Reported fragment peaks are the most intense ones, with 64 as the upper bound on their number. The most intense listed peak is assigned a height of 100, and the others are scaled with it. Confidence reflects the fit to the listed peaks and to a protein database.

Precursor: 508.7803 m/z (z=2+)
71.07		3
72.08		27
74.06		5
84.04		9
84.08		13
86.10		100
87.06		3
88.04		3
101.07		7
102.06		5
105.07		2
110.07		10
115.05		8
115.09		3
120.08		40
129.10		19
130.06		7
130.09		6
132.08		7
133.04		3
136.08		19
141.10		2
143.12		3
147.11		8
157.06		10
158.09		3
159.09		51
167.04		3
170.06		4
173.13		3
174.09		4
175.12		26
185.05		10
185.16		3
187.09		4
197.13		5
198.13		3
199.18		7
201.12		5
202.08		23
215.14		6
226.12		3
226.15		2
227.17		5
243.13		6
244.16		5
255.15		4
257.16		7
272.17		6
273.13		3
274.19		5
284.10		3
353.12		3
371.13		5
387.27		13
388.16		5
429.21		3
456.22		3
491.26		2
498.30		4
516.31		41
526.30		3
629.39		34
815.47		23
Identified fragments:
mz,ion
175.12,y1+ +R
274.19,y2+ +V
387.27,y3+ +I
516.31,y4+ +E
629.39,y5+ +L
815.47,y6+ +W
202.08,b2+ +SN
388.16,b3+ +W
158.09,y1-NH3+
257.16,y2-NH3+
498.30,y4-H2O+
185.05,b2-NH3+
371.13,b3-NH3+
174.09,a2+
215.14,int. LE-CO
243.13,int. LE
429.21,int. WLE
72.08,imm(V)
84.04,imm(E-H2O)
86.10,imm(L/I)
87.06,imm(N)
102.06,imm(E)
159.09,imm(W)
Proposed sequence: SNWLEIVR (secure)
PTMs: none
Molecular formula: C46H73N13O13
Calculated monoisotopic mass: 1015.5451 Da
Error: +1.0 ppm
Bonds covered: 6 of 7
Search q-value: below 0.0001
Source protein: Uncharacterized protein (PHATR_36903, B5Y3Z8)
Location: 106-113
Observed mass: 1015.546 Da
Order not shown by the fragments: S1-N2

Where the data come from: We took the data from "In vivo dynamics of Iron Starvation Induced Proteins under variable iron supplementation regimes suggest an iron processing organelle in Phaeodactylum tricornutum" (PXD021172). The sample is from Phaeodactylum tricornutum. Sample details: material: cells. Digestion of the proteins employed trypsin. The experiment used Q Exactive Plus as its mass spectrometer.